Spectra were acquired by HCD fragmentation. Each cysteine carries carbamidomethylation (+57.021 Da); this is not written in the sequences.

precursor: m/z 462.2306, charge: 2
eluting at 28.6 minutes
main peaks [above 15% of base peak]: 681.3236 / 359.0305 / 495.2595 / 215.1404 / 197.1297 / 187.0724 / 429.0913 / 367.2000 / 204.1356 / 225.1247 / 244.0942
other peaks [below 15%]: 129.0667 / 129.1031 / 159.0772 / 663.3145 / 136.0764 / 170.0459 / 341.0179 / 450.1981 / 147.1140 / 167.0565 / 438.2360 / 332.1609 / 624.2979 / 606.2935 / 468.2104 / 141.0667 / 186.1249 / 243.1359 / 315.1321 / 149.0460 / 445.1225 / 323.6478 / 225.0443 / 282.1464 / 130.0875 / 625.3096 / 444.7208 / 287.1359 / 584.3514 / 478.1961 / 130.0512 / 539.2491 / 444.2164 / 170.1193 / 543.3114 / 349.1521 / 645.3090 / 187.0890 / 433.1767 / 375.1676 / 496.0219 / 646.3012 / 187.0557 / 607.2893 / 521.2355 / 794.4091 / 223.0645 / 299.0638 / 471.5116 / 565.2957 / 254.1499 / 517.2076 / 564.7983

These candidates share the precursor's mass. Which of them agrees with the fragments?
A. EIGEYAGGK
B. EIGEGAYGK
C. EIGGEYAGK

The answer is B. The b and y ions that match come to 7 for A, 9 for B and 7 for C.

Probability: 0.99
Annotation: 147.1140 y1; 204.1356 y2; 367.2000 y3; 438.2360 y4; 495.2595 y5; 624.2979 y6; 681.3236 y7; 794.4091 y8; 243.1359 b2; 129.1031 y1-H2O; 130.0875 y1-NH3; 186.1249 y2-H2O; 606.2935 y6-H2O; 663.3145 y7-H2O; 332.1609 y7-H2O 2+; 225.1247 b2-H2O; 282.1464 b3-H2O; 468.2104 b5-H2O; 539.2491 b6-H2O; 215.1404 a2; 129.0667 int. GA; 159.0772 int. GE-CO; 187.0724 int. GE; 244.0942 int. GEG; 315.1321 int. GEGA; 349.1521 int. GAYG; 136.0764 imm Y